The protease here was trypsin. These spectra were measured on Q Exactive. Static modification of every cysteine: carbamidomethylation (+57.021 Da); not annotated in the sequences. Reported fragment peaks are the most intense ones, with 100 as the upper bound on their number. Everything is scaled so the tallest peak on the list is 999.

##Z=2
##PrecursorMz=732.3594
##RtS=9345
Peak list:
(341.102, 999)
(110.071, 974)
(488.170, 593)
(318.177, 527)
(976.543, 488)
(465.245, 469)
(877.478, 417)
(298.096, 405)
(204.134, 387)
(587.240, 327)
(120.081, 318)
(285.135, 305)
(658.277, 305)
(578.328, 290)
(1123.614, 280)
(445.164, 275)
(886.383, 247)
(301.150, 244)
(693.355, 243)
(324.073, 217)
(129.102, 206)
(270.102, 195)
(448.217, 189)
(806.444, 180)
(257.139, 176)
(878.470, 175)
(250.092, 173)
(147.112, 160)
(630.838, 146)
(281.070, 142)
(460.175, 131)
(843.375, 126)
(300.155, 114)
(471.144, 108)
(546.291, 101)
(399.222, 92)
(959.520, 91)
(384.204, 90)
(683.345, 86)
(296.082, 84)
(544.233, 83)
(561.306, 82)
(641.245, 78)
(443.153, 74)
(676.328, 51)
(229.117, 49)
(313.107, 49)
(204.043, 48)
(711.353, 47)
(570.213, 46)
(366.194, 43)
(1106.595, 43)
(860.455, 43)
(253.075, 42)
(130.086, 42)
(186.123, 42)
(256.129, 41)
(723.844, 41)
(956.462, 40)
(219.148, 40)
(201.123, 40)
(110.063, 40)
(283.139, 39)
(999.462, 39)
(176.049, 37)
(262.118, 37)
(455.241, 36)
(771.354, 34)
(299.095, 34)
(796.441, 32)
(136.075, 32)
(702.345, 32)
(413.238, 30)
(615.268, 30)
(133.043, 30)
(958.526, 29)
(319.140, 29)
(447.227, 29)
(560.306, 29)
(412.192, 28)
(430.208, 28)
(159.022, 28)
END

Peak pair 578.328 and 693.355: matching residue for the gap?
Delta = 115.027; match: aspartate (D) (residue mass 115.027).

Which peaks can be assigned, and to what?
147.11 (y1); 204.13 (y2); 318.18 (y3); 465.25 (y4); 578.33 (y5); 693.36 (y6); 806.44 (y7); 877.48 (y8); 976.54 (y9); 1123.61 (y10); 630.84 (y11^2+); 204.04 (b1); 341.10 (b2); 488.17 (b3); 587.24 (b4); 658.28 (b5); 771.35 (b6); 886.38 (b7); 999.46 (b8); 129.10 (y1-18); 130.09 (y1-17); 186.12 (y2-18); 301.15 (y3-17); 448.22 (y4-17); 561.31 (y5-17); 676.33 (y6-17); 860.46 (y8-17); 958.53 (y9-18); 959.52 (y9-17); 1106.60 (y10-17); 176.05 (a1); 313.11 (a2); 460.18 (a3); 723.84 (precursor-17^2+); 201.12 (ID-28 internal); 229.12 (ID internal); 257.14 (HF-28 internal); 262.12 (FN internal); 285.14 (HF internal); 300.16 (AID internal); 319.14 (FNG internal); 384.20 (HFV internal); 399.22 (VAID internal); 413.24 (AIDI internal); 455.24 (HFVA internal); 110.07 (H immonium); 120.08 (F immonium); 133.04 (C(cam) immonium)

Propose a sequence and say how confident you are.
[+43.0058]-CHFVAIDIFNGK - 0.90

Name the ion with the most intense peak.
The annotation at m/z 341.102 is b2, which stands for the first 2 residues (CH), charge 1+.

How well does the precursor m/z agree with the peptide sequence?
A theoretical m/z of 732.3586 puts the error at +1.0 ppm.

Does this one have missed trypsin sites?
No site was missed.